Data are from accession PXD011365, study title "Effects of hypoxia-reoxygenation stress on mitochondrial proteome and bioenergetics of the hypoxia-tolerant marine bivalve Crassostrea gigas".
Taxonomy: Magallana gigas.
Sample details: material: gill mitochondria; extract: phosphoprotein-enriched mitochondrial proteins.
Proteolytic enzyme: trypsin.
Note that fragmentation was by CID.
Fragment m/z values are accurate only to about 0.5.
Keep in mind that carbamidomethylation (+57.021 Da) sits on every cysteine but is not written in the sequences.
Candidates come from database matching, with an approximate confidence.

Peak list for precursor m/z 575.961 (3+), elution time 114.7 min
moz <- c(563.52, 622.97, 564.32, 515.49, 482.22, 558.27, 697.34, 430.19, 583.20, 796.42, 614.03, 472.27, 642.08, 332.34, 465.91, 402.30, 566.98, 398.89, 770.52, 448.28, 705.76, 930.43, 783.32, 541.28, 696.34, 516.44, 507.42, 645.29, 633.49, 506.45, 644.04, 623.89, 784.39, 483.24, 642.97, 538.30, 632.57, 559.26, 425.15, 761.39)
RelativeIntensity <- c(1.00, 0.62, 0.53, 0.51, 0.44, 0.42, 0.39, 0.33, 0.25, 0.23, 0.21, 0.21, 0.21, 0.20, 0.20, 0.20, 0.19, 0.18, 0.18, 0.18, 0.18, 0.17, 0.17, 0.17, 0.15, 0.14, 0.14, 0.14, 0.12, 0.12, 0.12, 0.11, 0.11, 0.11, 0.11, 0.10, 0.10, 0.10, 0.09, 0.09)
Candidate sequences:
* QVTDPGVVFSLTGDYK: 99%
Molecular formula: C78H120N18O26 | Calculated monoisotopic mass: 1724.8621 Da | Explained intensity: 59% | Backbone bonds with an ion: 9 of 15 | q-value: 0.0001 | Precursor neutral mass: 1724.861 Da | Stretches of unproven order: Q1-D4, G6-V7, D14-K16
Fragment ions: b8++ = 398.89, y3 = 425.15, y8++ = 465.91, b9++ = 472.27, y4 = 482.22, y4 13C = 483.24, y9++ = 515.49, b5 = 541.28, b11-H2O++ = 563.52, y5 = 583.20, b12-H2O++ = 614.03, b12++ = 622.97, y12++ = 642.08, y6 = 696.34, b7 = 697.34, y7 = 783.32, y7 13C = 784.39, b8 = 796.42, y8 = 930.43